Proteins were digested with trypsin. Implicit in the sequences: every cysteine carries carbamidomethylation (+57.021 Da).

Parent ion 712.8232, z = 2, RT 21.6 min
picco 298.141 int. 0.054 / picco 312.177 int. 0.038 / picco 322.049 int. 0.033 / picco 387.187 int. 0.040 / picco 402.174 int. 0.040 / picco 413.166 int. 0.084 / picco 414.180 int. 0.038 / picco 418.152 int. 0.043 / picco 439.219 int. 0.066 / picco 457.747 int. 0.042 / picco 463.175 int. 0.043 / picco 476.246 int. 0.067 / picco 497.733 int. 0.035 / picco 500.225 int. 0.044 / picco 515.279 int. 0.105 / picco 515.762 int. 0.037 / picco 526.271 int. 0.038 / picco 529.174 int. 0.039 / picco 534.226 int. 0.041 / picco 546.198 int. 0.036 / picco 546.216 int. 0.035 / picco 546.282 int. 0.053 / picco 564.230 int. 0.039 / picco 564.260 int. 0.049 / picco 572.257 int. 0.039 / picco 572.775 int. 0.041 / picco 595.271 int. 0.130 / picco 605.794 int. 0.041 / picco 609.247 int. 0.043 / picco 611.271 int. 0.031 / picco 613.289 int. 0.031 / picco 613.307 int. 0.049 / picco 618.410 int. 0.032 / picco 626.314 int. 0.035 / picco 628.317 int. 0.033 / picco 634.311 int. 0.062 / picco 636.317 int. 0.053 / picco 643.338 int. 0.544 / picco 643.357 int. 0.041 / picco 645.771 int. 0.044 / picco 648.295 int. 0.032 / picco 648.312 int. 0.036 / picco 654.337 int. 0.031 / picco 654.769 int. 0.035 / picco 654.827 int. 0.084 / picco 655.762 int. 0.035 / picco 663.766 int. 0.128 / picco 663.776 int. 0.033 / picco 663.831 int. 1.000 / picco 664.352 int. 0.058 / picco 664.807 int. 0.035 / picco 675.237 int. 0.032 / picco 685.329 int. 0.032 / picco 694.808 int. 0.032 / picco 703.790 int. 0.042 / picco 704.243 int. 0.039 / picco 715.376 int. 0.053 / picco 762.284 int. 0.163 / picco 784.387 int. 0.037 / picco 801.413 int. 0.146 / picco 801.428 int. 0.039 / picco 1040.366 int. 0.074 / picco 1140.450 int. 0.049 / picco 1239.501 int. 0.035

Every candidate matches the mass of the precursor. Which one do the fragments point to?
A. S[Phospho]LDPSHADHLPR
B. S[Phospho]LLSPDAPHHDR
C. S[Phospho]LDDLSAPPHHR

C
b and y ions matched: 2 for A, 2 for B and 6 for C.

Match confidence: 0.99
Labelled peaks: [(663.831, "precursor-H3PO4 2+"), (643.338, "y5"), (801.413, "y7"), (413.166, "b4-H3PO4"), (298.141, "b3-H3PO4"), (546.282, "y4"), (564.260, "y10-NH3 2+"), (457.747, "y8 2+"), (572.775, "y10 2+"), (387.187, "int(DLSA)"), (312.177, "y2"), (784.387, "y7-NH3"), (626.314, "y5-NH3"), (613.289, "b6-H3PO4")]